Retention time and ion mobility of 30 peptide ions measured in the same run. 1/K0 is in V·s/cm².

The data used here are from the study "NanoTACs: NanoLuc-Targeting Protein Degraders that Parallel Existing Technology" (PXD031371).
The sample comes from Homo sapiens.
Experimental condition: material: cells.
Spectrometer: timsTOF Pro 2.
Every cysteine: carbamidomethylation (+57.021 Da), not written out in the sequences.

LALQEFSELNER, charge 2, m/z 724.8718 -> 1/K0 0.978, RT 83.4 min
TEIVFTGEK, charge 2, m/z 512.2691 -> 1/K0 0.809, RT 51.2 min
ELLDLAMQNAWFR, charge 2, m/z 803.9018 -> 1/K0 1.038, RT 107.5 min
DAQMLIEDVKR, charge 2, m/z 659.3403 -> 1/K0 0.952, RT 62.0 min
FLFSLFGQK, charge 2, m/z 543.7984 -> 1/K0 0.850, RT 101.3 min
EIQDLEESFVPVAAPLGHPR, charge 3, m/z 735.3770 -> 1/K0 0.997, RT 94.0 min
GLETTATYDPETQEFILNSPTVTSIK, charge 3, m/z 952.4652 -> 1/K0 1.019, RT 98.4 min
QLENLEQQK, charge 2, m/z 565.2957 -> 1/K0 0.869, RT 38.5 min
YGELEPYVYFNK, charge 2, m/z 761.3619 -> 1/K0 0.990, RT 88.1 min
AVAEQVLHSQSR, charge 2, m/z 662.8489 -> 1/K0 0.976, RT 38.5 min
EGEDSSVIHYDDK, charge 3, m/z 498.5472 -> 1/K0 0.744, RT 43.4 min
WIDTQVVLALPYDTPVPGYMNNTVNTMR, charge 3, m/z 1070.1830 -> 1/K0 1.060, RT 110.5 min
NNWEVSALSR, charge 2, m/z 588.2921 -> 1/K0 0.860, RT 63.4 min
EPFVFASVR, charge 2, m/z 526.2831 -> 1/K0 0.851, RT 76.3 min
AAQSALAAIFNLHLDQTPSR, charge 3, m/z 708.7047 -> 1/K0 0.922, RT 100.5 min
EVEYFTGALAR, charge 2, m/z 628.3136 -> 1/K0 0.890, RT 73.3 min
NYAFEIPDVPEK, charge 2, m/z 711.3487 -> 1/K0 0.930, RT 87.0 min
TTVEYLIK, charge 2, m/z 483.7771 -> 1/K0 0.801, RT 59.7 min
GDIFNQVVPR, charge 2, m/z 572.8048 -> 1/K0 0.864, RT 74.7 min
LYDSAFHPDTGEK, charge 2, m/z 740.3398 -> 1/K0 1.001, RT 49.8 min
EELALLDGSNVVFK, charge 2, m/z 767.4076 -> 1/K0 1.015, RT 96.7 min
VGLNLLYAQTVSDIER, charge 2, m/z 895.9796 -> 1/K0 1.093, RT 99.5 min
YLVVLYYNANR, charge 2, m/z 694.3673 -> 1/K0 0.961, RT 84.0 min
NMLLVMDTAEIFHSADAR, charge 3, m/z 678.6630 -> 1/K0 0.916, RT 101.2 min
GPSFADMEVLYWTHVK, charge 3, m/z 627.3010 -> 1/K0 0.883, RT 101.1 min
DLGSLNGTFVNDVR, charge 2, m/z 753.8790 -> 1/K0 0.990, RT 86.6 min
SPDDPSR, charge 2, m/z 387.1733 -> 1/K0 0.721, RT 11.2 min
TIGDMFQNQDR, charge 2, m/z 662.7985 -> 1/K0 0.911, RT 61.9 min
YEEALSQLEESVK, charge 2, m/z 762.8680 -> 1/K0 1.033, RT 80.1 min
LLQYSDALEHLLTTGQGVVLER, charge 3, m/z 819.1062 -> 1/K0 1.047, RT 107.6 min